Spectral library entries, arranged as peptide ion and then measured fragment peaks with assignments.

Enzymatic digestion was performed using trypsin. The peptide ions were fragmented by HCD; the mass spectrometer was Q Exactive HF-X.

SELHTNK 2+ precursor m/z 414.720
102.057	15	E immonium
110.073	36	H immonium
116.072	22	?
129.104	100	y(1)-H2O
130.088	45	y(1)-NH3
143.084	15	?
147.115	65	y(1)
157.136	59	?
169.100	24	?
171.079	17	?
175.121	14	?
183.152	22	?
185.131	19	?
189.090	75	a(2)
197.131	20	?
215.142	24	?
217.085	58	b(2)
248.165	14	?
251.155	19	?
268.170	19	?
306.681	22	y(5)++
316.170	19	?
356.193	28	?
362.208	44	y(3)
364.224	14	?
364.726	51	?
379.736	23	?
435.763	29	?
437.270	16	?
450.240	17	?
450.741	23	?
473.327	22	?
481.259	15	y(4)-H2O
499.269	41	y(4)
501.789	23	?
557.306	16	?
566.313	41	?
588.358	28	?
612.354	44	y(5)
856.451	19	?
How sure: 0.95

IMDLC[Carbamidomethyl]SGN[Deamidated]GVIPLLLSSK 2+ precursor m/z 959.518
129.104	33	y(1)-H2O
136.078	19	?
147.115	17	y(1)
175.122	27	?
201.127	15	?
214.122	14	?
217.140	21	a(2)
229.122	15	?
245.135	14	b(2)
300.954	24	?
321.182	29	y(3)
360.163	64	b(3)
375.204	18	?
381.219	13	?
434.267	22	y(4)
445.257	13	a(4)
473.252	14	b(4)
509.280	14	?
693.402	13	?
757.495	94	y(7)
777.426	16	?
839.482	47	?
870.578	18	y(8)
890.507	30	?
977.562	26	?
1012.559	14	?
1026.676	18	y(10)
1029.563	100	?
1030.553	14	?
1114.605	15	?
1115.604	16	?
1141.696	19	y(11)
1142.667	16	?
1147.663	15	?
1198.729	27	y(12)
1228.687	14	?
1229.684	16	?
1262.693	13	?
1285.753	37	y(13)
1445.781	23	y(14)
How sure: 0.99

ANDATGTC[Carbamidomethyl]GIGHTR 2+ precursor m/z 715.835
129.104	17	?
173.095	6	int(AT)
175.122	6	y(1)
186.090	17	b(2)
197.131	8	?
230.080	6	int(ND)
268.170	13	?
276.174	36	y(2)
284.091	7	b(3)-NH3
300.935	7	?
301.119	42	b(3)
301.191	16	?
316.170	16	?
327.133	5	?
355.130	5	b(4)-NH3
356.199	6	?
372.157	9	b(4)
387.245	24	?
413.232	7	y(3)
415.240	48	?
444.267	20	?
448.261	5	?
470.254	30	y(4)
473.204	5	b(5)
479.737	5	y(9)++
530.262	9	y(10)++
543.337	100	?
565.780	11	y(11)++
614.291	5	y(12)-H2O++
616.360	5	?
623.296	6	y(12)++
640.365	18	y(6)
697.423	6	?
706.830	14	prec-H2O++
800.394	22	y(7)
901.445	12	y(8)
958.466	52	y(9)
1059.514	39	y(10)
1130.556	12	y(11)
1245.587	7	y(12)
How sure: 0.99